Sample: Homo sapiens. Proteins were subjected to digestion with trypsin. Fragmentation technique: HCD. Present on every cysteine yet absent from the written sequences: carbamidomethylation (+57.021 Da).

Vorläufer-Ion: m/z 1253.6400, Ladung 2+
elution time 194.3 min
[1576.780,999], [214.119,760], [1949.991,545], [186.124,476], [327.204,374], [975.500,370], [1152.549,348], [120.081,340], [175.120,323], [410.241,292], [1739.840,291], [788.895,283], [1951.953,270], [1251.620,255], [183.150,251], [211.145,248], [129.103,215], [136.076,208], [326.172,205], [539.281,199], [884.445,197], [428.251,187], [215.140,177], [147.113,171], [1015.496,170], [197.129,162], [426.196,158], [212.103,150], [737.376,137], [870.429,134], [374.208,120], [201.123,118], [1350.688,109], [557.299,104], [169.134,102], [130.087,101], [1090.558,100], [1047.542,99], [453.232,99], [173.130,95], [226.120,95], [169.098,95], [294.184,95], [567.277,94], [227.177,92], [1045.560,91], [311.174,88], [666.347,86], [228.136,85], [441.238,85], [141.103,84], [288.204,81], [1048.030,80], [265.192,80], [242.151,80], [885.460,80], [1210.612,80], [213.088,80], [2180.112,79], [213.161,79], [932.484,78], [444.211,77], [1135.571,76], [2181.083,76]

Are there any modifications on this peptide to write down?
None to report.

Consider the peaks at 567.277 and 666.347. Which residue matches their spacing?
The match is valine (V): gap 99.070, residue mass 99.068.

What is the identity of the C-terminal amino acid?
Residue: arginine (R).

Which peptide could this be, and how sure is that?
  NVITEPIYPEVVHMFAVNMFR | firm

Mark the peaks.
1576.780  y13
214.119  b2
1949.991  y16
186.124  a2
327.204  b3
975.500  y16++
1152.549  y9
120.081  immonium F
175.120  y1
410.241  b4-H2O
1739.840  y14
788.895  y13++
1251.620  y10
183.150  int. PI-CO
211.145  int. PI
136.076  immonium Y
326.172  int. PEV
539.281  b5-H2O
884.445  y7
428.251  b4
215.140  int. IT
1015.496  y8
197.129  int. IT-H2O
737.376  y6
870.429  y14++
374.208  int. PIY
1350.688  y11
557.299  b5
1090.558  y18++
453.232  y3
567.277  y4
666.347  y5
441.238  int. ITEP
885.460  b15++
2180.112  y18
213.161  int. VI

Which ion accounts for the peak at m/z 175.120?
Peak m/z 175.120 -> y1: the last residue (R), charge 1+.